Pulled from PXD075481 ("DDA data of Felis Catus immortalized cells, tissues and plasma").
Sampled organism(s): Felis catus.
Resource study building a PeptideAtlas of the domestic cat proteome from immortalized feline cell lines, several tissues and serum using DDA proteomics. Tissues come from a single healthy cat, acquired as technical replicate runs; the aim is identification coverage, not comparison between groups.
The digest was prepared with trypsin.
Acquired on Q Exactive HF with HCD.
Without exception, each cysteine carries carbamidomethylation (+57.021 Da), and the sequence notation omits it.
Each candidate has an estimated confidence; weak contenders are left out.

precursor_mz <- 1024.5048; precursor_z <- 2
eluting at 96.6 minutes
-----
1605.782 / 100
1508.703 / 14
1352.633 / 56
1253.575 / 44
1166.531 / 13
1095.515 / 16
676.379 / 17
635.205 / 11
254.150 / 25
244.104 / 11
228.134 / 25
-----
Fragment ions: 1095.515: y9 | 1166.531: y10 | 1253.575: y11 | 1352.633: y12 | 1605.782: y15 | 228.134: b2 | 254.150: int. PGV
Likeliest peptide: LNNTPGVVSAFSTMMSVHR
Chance of being right: 0.90
Calculated mass: 2046.9979 Da
Bond coverage: 6 of 18
Neutral mass: 2046.995 Da